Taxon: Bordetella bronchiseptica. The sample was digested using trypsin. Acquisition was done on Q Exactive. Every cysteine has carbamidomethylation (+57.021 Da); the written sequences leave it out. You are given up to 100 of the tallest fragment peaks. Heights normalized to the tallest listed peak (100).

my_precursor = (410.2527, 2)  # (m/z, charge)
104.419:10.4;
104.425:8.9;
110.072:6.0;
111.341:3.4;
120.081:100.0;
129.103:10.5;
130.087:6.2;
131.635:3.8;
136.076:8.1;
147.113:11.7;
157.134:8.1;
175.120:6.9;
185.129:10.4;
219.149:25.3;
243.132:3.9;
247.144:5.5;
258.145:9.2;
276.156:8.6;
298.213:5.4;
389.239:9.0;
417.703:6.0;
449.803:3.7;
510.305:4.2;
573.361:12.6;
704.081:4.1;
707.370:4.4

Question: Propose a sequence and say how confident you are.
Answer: FVALLEK (firm, 98%)

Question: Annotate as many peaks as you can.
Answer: [(147.11, "y(1)"), (276.16, "y(2)"), (389.24, "y(3)"), (573.36, "y(5)"), (247.14, "b(2)"), (129.10, "y(1)-H2O"), (130.09, "y(1)-NH3"), (258.15, "y(2)-H2O"), (219.15, "a(2)"), (157.13, "AL-CO internal"), (185.13, "AL internal"), (243.13, "LE internal"), (298.21, "ALL internal"), (120.08, "imm(F)")]

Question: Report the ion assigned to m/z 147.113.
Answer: Ion: y(1). m/z: 147.113. Corresponds to the last residue (K), charge 1+.

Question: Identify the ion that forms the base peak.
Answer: The peak at m/z 120.081 is the ion imm(F), which here means the immonium ion of phenylalanine.

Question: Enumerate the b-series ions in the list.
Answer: b2.

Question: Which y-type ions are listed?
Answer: y1, y2, y3 and y5.